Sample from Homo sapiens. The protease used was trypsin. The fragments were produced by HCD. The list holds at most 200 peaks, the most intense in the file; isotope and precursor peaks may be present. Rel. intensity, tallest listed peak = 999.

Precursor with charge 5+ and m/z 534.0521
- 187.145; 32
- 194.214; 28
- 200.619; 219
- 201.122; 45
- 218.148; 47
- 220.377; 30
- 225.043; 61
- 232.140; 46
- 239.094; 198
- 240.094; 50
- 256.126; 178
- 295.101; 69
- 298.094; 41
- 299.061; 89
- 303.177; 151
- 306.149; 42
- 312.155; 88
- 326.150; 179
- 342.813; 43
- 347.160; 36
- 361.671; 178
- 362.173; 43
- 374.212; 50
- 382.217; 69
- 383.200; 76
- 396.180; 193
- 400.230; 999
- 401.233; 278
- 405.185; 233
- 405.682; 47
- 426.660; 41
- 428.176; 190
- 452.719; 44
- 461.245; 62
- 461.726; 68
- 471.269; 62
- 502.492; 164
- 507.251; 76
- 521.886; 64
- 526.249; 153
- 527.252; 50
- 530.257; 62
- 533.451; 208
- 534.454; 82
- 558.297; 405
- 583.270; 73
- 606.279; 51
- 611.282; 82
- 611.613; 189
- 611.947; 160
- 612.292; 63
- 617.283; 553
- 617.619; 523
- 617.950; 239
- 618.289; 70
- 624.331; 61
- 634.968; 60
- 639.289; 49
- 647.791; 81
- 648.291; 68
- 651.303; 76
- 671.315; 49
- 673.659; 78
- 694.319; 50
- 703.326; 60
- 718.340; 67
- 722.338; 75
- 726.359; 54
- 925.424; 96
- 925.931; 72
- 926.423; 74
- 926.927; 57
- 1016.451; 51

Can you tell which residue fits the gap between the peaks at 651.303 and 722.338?
Spacing 71.035 -> alanine (A), residue mass 71.037.

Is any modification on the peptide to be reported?
Affirmative: carbamidomethylation on C20.

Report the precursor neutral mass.
2665.224 Da, which is the difference m/z − 1.00728 multiplied by 5.

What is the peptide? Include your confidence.
NARGDHASLENEKPGTGDVC[+57.0215]SAPAGR (confidence 0.99)

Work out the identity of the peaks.
400.230 → y4
617.283 → b18+++
617.619 → b18+++ isotope
558.297 → y6
401.233 → y4 isotope
617.950 → b18+++ 2nd isotope
405.185 → b8++
200.619 → y4++
396.180 → b8-H2O++
428.176 → internal PGTGD
326.150 → b6++
361.671 → b7++
526.249 → b10++
303.177 → y3
925.424 → b18++
647.791 → b12++
651.303 → b6
383.200 → y4-NH3
507.251 → b14+++
722.338 → b7
583.270 → b11++
925.931 → b18++ isotope
618.289 → b18+++ 3rd isotope
382.217 → y4-H2O
648.291 → b12++ isotope
461.726 → b9++
718.340 → y7
471.269 → y5
703.326 → b13-NH3++
639.289 → b12-NH3++
232.140 → y2
201.122 → internal SL
452.719 → b9-H2O++
362.173 → b7++ isotope

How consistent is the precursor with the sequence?
Against the calculated m/z of 534.0525, the error is -0.8 ppm.